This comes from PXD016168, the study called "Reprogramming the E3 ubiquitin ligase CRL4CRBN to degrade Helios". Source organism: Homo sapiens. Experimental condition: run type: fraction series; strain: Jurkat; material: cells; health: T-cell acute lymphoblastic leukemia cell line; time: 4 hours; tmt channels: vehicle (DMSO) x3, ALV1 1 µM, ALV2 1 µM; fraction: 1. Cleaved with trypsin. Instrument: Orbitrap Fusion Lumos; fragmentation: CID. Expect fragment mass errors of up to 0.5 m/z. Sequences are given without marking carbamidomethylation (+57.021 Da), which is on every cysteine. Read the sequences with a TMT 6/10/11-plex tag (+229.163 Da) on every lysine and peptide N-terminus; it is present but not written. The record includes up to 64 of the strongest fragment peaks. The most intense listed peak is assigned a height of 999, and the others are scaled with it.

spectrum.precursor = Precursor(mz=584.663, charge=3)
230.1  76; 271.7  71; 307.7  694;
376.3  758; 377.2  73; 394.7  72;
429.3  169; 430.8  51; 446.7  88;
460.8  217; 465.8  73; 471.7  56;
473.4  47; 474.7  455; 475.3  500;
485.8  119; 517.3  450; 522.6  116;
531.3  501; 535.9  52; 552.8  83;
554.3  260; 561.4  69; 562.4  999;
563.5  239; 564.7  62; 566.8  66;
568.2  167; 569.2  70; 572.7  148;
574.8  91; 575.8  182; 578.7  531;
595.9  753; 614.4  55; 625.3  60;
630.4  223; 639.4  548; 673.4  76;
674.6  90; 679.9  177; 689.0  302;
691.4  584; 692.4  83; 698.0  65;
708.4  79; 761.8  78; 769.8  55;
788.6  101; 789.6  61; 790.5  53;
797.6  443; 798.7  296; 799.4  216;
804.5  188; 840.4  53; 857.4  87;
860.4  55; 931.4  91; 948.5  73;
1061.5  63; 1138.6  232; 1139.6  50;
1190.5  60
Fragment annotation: 376.3 [y1 +K], 475.3 [y2 +V], 562.4 [y3 +S], 691.4 [y4 +E], 804.5 [y5 +L], 1138.6 [y8 +SSC], 614.4 [b3 +RLD], 307.7 [b3 2+], 394.7 [b5 2+ +SS], 948.5 [b6 +C], 474.7 [b6 2+], 1061.5 [b7 +L], 531.3 [b7 2+], 1190.5 [b8 +E], 595.9 [b8 2+], 639.4 [b9 2+ +S], 689.0 [b10 2+ +V], 931.4 [b6-NH3], 465.8 [b6-H2O 2+], 630.4 [b9-H2O 2+], 679.9 [b10-H2O 2+], 578.7 [precursor-H2O 3+], 377.2 [y1 isotope], 563.5 [y3 isotope], 692.4 [y4 isotope], 1139.6 [y8 isotope]
Best hit: RLDSSCLESVK
Confidence: 0.99
Alternatives: none found
Calculated mass: 1750.9653 Da
Bonds covered: 7 of 10
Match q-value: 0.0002
Source protein: Denticleless protein homolog (DTL, Q9NZJ0)
Position in protein: 554-564
Observed mass: 1750.967 Da